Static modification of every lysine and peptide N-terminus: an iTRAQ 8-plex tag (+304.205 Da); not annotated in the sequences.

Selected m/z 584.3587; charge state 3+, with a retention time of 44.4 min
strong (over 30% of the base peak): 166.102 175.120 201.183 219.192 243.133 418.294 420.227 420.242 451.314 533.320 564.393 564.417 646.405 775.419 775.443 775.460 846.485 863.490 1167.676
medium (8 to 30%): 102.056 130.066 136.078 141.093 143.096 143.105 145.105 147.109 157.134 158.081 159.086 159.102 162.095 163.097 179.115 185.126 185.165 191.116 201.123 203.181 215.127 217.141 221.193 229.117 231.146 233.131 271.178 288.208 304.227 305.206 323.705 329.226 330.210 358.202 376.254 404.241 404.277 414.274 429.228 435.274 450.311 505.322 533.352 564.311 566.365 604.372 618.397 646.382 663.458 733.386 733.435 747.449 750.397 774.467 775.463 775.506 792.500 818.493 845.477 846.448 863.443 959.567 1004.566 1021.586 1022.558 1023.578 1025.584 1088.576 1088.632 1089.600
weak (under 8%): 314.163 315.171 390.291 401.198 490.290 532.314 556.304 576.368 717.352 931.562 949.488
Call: DLLEALEVIK
Est. probability: 0.99
Modifications: only the fixed ones | Molecular formula: C66[13C]14H139N17[15N]2O23 | Calculated mass: 1750.0702 Da | Mass error: -9.1 ppm | Share of listed intensity explained: 32% | Source protein: Hydrolase (TEU_02790, A0A097QSA5) | Protein's organism: Thermococcus eurythermalis | Precursor neutral mass: 1750.054 Da
Matched peaks: 102.056 imm(E) | 420.242 b1 | 451.314 y1 | 505.322 a2 | 533.320 b2 | 564.393 y2 | 618.397 a3 | 646.405 b3 | 663.458 y3 | 747.449 a4 | 775.443 b4 | 792.500 y4 | 818.493 a5 | 846.485 b5 | 959.567 b6 | 1088.632 y7-NH3

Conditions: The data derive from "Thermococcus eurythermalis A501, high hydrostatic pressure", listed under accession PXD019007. Species of origin: Thermococcus eurythermalis. The sample: strain: A501; material: cells; medium: Thermococcales rich medium; genome: CP008887-CP008888. The protease used was trypsin. Instrument of acquisition: TripleTOF 5600.